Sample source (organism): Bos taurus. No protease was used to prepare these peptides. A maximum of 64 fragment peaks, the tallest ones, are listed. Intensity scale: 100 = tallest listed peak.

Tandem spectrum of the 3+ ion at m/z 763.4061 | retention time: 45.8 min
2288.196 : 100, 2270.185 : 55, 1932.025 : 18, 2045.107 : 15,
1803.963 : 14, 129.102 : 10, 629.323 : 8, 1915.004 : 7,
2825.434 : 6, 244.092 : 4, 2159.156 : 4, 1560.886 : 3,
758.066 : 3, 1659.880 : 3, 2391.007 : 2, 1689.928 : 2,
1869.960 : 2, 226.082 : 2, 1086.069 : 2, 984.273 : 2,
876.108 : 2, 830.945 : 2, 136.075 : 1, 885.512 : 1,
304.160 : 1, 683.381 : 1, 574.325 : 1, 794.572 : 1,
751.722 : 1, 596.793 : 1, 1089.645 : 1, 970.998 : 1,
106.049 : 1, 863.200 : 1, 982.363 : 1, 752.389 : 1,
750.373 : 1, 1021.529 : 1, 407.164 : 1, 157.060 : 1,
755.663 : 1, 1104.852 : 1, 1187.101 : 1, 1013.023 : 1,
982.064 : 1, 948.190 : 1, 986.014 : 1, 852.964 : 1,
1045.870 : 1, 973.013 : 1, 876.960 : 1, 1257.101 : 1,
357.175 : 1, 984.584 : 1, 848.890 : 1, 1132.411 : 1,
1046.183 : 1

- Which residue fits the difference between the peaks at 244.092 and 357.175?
  For a gap of 113.083, the match is leucine or isoleucine (L/I), with residue mass 113.084.

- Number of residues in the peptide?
  18 residues long.

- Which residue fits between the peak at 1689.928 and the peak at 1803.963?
  gap=114.035; residue=asparagine (N); residue mass=114.043

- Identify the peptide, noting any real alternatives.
  ENIQNEWKVYVKKPLDRE
Confidence: very high, 99%

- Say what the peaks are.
  136.075 (immonium Y), 226.082 (b2-H2O), 244.092 (b2), 304.160 (y2), 357.175 (b3), 574.325 (y9²⁺), 629.323 (y5), 885.512 (y7), 984.584 (y8), 1560.886 (y12), 1659.880 (b13), 1689.928 (y13), 1803.963 (y14), 1915.004 (y15-NH3), 1932.025 (y15), 2045.107 (y16), 2159.156 (y17), 2288.196 (prec)

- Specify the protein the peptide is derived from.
  FAT atypical cadherin 1 (FAT1, A0A3Q1M5W5), residues 2970 to 2987.

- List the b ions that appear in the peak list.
  b2, b3 and b13.

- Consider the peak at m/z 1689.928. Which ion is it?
  Ion: y13. m/z: 1689.928. Corresponds to the last 13 residues (EWKVYVKKPLDRE), charge 1+.

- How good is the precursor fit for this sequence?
  The m/z calculates to 763.4060, so the error is +0.2 ppm.